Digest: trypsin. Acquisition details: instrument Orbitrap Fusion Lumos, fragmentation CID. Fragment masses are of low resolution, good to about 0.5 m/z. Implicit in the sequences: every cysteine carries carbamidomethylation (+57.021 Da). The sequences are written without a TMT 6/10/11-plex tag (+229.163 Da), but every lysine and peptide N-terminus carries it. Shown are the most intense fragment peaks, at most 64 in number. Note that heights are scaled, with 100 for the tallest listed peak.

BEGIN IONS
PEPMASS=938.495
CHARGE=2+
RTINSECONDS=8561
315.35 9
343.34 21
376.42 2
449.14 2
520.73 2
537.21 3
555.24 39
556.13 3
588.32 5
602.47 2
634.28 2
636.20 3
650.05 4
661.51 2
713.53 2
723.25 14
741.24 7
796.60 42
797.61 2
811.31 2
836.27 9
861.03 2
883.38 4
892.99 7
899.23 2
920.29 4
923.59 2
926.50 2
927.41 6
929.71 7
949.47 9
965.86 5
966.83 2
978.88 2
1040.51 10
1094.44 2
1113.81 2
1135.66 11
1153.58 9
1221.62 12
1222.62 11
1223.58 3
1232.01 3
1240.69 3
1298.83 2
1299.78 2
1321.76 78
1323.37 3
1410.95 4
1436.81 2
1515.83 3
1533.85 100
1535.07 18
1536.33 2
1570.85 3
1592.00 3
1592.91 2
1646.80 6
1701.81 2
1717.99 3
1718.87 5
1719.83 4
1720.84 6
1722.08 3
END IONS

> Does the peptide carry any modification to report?
No modification to report.

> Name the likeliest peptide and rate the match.
1. LPDWWLISVACMR (99%)

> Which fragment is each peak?
1533.85  y12
1321.76  y10
555.24  b3
343.34  b1
723.25  y6 or b4-H2O
1135.66  y9 or b7-H2O
1040.51  b6
949.47  y8
836.27  y7
315.35  a1
1153.58  b7
741.24  b4
927.41  b5
1410.95  b10
636.20  y5
1515.83  y12-H2O
1240.69  b8
1570.85  b11
556.13  b3 isotope
449.14  y3-NH3
1701.81  b12

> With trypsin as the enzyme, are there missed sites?
It has none.

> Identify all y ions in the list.
y5, y7, y8, y10 and y12.

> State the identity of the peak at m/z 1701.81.
Peak at m/z 1701.81, assigned b12: the first 12 residues (LPDWWLISVACM), charge 1+.

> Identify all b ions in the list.
b1, b3, b4, b5, b6, b7, b8, b10, b11 and b12.